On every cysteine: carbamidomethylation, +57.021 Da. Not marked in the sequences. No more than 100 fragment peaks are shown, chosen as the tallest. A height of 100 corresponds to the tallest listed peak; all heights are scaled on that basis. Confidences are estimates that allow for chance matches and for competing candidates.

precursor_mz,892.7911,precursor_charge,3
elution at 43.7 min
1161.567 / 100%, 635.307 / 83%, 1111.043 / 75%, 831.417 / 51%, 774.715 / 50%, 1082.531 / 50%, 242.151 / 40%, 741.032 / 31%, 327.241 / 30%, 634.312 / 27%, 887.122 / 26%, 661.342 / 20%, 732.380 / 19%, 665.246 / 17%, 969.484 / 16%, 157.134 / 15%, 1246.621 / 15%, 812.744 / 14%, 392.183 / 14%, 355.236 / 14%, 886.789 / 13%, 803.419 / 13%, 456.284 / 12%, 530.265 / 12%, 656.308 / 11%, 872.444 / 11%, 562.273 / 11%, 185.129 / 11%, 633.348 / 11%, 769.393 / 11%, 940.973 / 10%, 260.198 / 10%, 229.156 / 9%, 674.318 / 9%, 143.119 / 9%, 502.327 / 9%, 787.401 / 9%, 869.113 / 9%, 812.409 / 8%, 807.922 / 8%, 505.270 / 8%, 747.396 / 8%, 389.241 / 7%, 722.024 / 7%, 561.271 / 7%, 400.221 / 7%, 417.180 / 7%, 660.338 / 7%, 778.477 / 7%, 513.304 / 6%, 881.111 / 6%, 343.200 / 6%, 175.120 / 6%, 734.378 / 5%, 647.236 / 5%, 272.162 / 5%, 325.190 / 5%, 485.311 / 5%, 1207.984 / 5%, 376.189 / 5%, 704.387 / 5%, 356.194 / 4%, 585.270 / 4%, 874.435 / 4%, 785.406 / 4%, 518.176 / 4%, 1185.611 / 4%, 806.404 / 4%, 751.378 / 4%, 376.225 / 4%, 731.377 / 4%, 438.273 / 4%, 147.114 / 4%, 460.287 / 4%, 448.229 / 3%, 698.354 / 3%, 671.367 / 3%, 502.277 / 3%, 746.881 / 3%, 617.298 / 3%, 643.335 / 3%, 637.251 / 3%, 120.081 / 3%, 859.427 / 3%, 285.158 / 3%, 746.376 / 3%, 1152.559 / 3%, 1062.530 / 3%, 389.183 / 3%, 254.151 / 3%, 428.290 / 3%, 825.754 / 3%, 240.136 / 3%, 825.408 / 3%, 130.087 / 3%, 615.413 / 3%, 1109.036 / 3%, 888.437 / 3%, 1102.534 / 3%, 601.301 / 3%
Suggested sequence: ALGITGPEGHELCRPEAVEAEATLR
Confidence: secure
Runners-up: none
Monoisotopic mass: 2675.3337 Da
Share of listed intensity explained: 51%
Backbone bonds with an ion: 16 of 24
Protein match: Dihydropyrimidinase (DPYS, Q14117)
Position in protein: 208-232
Organism: Homo sapiens
Measured neutral mass: 2675.351 Da
Order not fixed by the main ion series: P7-E8, P15-E16, A17-E21, A22-L24
Peak identities: 1161.567 is y21++, 1111.043 is y20++, 831.417 is y23+++, 1082.531 is y19++, 242.151 is b3, 327.241 is a4, 887.122 is precursor-NH3+++, 969.484 is y17++, 157.134 is a2, 1246.621 is y23++, 812.744 is y22+++ isotope, 355.236 is b4, 886.789 is precursor-H2O+++, 456.284 is b5, 872.444 is y15++, 185.129 is b2, 940.973 is y16++, 869.113 is y24+++, 812.409 is y22+++, 807.922 is y14++, 513.304 is b6, 175.120 is y1, 272.162 is int. GIT, 485.311 is a6, 1185.611 is y11, 751.378 is y13++, 438.273 is b5-H2O, 460.287 is y4, 671.367 is y12++, 746.881 is b14++ isotope, 859.427 is b16++, 746.376 is b14++, 1152.559 is y21-H2O++, 1062.530 is b11, 254.151 is int. GIT-H2O, 428.290 is a5, 1109.036 is b21++, 1102.534 is y20-NH3++

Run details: The sample was obtained from Homo sapiens. Conditions of this sample: clinical group: histologically normal; time: adult; material: liver; extract: basic reversed-phase peptide fractionation; method: basic reversed-phase fractionation, LTQ Orbitrap Velos; fraction: 02. The fragmentation method was HCD.